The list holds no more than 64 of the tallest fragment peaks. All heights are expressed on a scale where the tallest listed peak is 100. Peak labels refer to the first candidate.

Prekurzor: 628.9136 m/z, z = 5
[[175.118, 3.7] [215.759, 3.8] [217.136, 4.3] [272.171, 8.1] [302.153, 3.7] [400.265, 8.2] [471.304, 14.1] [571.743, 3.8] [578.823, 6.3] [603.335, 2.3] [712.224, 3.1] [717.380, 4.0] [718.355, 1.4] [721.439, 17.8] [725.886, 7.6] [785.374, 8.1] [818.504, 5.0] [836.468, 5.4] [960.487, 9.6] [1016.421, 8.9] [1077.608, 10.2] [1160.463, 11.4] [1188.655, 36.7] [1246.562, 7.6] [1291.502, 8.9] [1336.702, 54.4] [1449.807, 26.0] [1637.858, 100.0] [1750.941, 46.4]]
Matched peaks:
  175.118 y1+ +R
  272.171 y2+ +P
  400.265 y3+ +K
  471.304 y4+ +A
  721.439 y6+ +HL
  836.468 y7+ +D
  1077.608 y9+ +QI
  603.335 y10++ +Q
  1336.702 y11+ +M
  1449.807 y12+ +I
  1637.858 y14+ +GM
  1750.941 y15+ +I
  785.374 b9+
  1160.463 b12+ +MED
  1291.502 b13+ +M
  1188.655 y10-NH3+
  571.743 b12-H2O++
  302.153 int. IGM
Proposed sequence: GSGEGKPTAMEDMVIGMIMQQIDHLAKPR (very likely)
Modified residues: none | Chemical formula: C132H222N38O42S4 | Monoisotopic mass: 3139.5287 Da | Share of listed intensity explained: 86% | Bonds covered: 15 of 28 | Observed mass: 3139.532 Da

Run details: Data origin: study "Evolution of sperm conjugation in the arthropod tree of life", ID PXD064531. The sample: organism: Cuerna striata; material: spermatostyles (pooled from several males); extract: SDS-PAGE gel slice, in-gel tryptic digest; fraction: gel slice 3. The enzyme used for digestion was trypsin. The peptides were measured on Orbitrap Fusion Lumos.